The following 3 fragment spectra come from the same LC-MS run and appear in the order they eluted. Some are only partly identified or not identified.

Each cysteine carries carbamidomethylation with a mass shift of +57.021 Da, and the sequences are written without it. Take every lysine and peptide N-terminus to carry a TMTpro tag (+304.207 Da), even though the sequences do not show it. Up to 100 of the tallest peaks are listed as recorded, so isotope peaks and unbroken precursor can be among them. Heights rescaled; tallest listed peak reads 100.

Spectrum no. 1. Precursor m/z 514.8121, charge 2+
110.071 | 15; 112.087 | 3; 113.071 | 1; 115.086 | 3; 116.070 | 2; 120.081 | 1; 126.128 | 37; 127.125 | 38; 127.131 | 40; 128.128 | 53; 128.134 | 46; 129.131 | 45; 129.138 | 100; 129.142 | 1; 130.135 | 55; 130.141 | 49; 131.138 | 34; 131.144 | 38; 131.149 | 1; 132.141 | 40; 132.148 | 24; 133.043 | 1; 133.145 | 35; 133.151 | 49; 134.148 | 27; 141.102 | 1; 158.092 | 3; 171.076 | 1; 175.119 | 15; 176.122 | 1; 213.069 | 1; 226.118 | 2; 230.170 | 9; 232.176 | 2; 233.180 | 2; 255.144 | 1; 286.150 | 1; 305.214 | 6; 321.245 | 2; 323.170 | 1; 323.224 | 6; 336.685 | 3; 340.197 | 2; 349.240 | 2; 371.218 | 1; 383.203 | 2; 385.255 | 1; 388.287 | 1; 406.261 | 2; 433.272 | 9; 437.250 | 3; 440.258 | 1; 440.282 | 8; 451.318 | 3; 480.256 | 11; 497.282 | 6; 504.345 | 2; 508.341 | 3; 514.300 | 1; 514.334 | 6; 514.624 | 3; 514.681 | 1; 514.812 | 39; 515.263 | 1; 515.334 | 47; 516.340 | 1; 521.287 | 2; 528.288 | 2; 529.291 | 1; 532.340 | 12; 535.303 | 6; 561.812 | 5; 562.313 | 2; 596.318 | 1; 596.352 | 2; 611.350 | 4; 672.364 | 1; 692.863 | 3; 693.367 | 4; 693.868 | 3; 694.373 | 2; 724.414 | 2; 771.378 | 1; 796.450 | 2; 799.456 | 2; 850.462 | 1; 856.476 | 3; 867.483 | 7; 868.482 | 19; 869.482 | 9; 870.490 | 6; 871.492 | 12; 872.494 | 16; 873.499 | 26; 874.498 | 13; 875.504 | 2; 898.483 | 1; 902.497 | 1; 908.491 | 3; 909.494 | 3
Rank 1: not identified

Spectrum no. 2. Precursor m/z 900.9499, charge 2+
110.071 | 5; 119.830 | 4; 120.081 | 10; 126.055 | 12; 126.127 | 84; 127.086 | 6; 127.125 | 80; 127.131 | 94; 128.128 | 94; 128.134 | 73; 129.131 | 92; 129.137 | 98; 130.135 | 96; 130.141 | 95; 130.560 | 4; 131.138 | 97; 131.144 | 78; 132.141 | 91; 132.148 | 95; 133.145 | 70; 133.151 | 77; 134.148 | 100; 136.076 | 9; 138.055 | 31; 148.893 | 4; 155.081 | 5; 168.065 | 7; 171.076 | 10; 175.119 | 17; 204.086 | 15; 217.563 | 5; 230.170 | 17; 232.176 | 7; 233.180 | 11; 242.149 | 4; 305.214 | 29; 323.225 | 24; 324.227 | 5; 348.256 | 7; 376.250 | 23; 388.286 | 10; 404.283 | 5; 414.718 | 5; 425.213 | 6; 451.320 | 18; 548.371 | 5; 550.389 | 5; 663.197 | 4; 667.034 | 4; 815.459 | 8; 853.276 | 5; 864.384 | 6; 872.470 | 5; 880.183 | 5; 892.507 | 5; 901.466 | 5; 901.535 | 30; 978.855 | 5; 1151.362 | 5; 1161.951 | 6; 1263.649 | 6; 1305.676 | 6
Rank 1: no reliable match

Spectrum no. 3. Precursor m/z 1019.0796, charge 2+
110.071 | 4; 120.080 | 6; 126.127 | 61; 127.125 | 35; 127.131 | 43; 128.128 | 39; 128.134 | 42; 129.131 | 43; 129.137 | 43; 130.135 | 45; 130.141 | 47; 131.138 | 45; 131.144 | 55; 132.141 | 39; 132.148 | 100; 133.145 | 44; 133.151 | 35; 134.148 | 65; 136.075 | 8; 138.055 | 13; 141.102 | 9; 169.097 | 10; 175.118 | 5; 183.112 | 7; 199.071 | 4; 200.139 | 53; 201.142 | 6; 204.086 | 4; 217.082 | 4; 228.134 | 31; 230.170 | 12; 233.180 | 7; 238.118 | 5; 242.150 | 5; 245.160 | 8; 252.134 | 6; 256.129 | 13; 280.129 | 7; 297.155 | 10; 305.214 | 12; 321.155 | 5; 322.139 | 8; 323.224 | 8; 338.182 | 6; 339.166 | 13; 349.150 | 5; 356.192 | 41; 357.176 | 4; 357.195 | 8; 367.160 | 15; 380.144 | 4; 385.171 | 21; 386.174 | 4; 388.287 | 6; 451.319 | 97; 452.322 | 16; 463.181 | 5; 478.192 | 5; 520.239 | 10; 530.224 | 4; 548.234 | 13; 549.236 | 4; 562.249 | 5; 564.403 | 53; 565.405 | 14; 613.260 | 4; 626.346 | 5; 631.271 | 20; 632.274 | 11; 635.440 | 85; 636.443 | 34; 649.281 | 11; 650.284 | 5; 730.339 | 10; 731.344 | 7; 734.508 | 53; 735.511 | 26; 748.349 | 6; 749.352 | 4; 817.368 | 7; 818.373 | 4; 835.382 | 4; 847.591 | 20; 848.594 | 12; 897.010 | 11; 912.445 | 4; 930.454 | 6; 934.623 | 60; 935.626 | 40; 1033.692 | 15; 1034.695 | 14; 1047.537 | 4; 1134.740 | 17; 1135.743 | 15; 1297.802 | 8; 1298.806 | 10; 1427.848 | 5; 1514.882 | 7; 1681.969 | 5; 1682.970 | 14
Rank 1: none found

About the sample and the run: Taxonomy: Homo sapiens. The proteins had been digested by trypsin. Acquired on Orbitrap Exploris 480 with HCD.